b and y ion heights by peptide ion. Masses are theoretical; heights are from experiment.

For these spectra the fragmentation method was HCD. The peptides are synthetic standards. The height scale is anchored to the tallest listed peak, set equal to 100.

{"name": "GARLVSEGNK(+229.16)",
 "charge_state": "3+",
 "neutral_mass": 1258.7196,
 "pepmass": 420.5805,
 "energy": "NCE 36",
 "mz": [129.066, 143.087, 245.663, 285.167, 376.276, 398.251, 490.319, 497.319, 547.340, 566.338, 584.352, 676.383, 713.394, 763.415, 770.416],
 "I": [5, 1, 2, 38, 100, 33, 34, 36, 59, 39, 29, 7, 13, 3, 14],
 "ion": ["b2", "b3 2+", "y2 2+", "b3", "y1", "b4", "y2", "b5", "y3", "y8 2+", "b6", "y4", "b7", "y5", "b8"]}

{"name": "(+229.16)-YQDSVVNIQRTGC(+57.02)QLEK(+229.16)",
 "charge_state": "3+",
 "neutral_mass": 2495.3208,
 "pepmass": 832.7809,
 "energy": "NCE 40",
 "mz": [376.276, 393.234, 505.318, 521.292, 610.835, 618.402, 636.319, 674.864, 716.891, 723.351, 731.406, 746.461, 767.415, 788.427, 795.925, 822.419, 837.962, 875.941, 887.496, 906.492, 921.488, 931.012, 939.970, 963.513, 988.525, 996.512, 1035.531, 1052.555, 1061.033, 1064.561, 1148.615, 1220.662, 1276.673, 1575.847, 1674.916],
 "I": [89, 54, 35, 26, 3, 28, 100, 5, 5, 61, 4, 13, 2, 9, 2, 73, 8, 5, 5, 9, 43, 35, 7, 27, 10, 5, 47, 15, 7, 31, 18, 5, 7, 5, 4],
 "ion": ["y1", "b1", "y2", "b2", "y8 2+", "y3", "b3", "y9 2+", "b10 2+", "b4", "y10 2+", "y4", "b11 2+", "y11 2+", "b12 2+", "b5", "y12 2+", "b13 2+", "y13 2+", "y5", "b6", "y14 2+", "b14 2+", "y6", "y15 2+", "b15 2+", "b7", "y16 2+", "b16 2+", "y7", "b8", "y8", "b9", "y11", "y12"]}

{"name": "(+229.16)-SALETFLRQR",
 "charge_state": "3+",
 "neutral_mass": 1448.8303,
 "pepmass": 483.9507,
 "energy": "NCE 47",
 "mz": [175.119, 230.143, 286.685, 303.178, 317.202, 388.239, 410.743, 459.279, 475.264, 501.323, 531.806, 567.325, 572.363, 574.337, 630.366, 719.431, 731.414, 820.479, 878.482, 949.521],
 "I": [44, 2, 2, 19, 38, 100, 11, 2, 2, 53, 3, 3, 2, 1, 28, 1, 8, 2, 1, 1],
 "ion": ["y1", "y3 2+", "y4 2+", "y2", "b1", "b2", "y6 2+", "y3", "y7 2+", "b3", "y8 2+", "y9 2+", "y4", "b8 2+", "b4", "y5", "b5", "y6", "b6", "y7"]}

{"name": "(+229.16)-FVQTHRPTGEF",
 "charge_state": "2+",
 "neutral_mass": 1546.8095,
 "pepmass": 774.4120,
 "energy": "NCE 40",
 "mz": [166.086, 377.239, 476.307, 499.790, 550.251, 604.366, 705.413, 842.472, 843.411, 944.458, 1072.517, 1171.585],
 "I": [8, 100, 57, 16, 28, 61, 49, 29, 22, 18, 22, 39],
 "ion": ["y1", "b1", "b2", "b6 2+", "y5", "b3", "b4", "b5", "y7", "y8", "y9", "y10"]}

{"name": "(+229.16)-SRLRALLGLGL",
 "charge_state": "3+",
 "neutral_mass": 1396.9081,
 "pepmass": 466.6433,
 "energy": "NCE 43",
 "mz": [132.102, 189.123, 237.155, 317.202, 371.748, 406.771, 407.266, 463.313, 463.809, 472.313, 473.303, 520.351, 541.364, 548.861, 586.387, 605.403, 633.914, 813.526, 926.610, 1096.715],
 "I": [92, 57, 5, 6, 14, 2, 14, 8, 27, 6, 5, 40, 16, 100, 3, 12, 7, 2, 3, 4],
 "ion": ["y1", "y2", "b2 2+", "b1", "b4 2+", "y8 2+", "b5 2+", "y9 2+", "b6 2+", "y5", "b2", "b7 2+", "y10 2+", "b8 2+", "b3", "b9 2+", "b10 2+", "b5", "b6", "b8"]}

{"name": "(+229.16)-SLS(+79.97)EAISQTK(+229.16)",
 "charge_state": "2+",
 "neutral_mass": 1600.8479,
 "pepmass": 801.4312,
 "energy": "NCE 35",
 "mz": [317.202, 376.276, 430.286, 477.323, 605.382, 692.414, 797.364, 805.498, 876.535, 910.448, 1005.578],
 "I": [83, 100, 50, 52, 23, 93, 6, 37, 34, 10, 17],
 "ion": ["b1", "y1", "b2", "y2", "y3", "y4", "b5", "y5", "y6", "b6", "y7"]}